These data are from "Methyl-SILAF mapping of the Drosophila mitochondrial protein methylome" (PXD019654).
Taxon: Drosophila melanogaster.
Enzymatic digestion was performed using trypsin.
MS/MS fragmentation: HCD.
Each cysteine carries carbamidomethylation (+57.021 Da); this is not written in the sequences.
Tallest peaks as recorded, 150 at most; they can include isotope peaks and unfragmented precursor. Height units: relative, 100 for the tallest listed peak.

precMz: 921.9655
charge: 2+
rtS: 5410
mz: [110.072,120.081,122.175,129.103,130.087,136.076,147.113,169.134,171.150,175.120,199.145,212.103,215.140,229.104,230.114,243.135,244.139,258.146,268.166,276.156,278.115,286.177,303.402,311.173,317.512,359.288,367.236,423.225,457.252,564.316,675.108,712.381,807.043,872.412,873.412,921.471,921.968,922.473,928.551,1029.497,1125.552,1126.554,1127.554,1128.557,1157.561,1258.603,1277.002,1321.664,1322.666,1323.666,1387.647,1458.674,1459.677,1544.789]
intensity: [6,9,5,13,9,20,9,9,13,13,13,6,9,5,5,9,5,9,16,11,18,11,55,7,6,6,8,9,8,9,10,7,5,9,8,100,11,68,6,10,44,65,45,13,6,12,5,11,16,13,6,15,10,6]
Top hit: VVSVAETQKDESFFEK 99%
Modified residues: none | Molecular formula: C82H127N19O29 | Theoretical neutral mass: 1841.9047 Da | Precursor error: +6.4 ppm | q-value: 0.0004 | Protein: RH04289p (SdhC, Q8MYW1) | Residues: 31-46 | Neutral mass: 1841.916 Da
Peak identities: 147.113 y1, 276.156 y2, 423.225 y3, 1029.497 y8, 1157.561 y9, 1258.603 y10, 1387.647 y11, 1458.674 y12, 199.145 b2, 286.177 b3, 129.103 y1-H2O, 130.087 y1-NH3, 258.146 y2-H2O, 268.166 b3-H2O, 367.236 b4-H2O, 171.150 a2, 921.968 prec++, 120.081 Imm-F, 1459.677 y12 isotope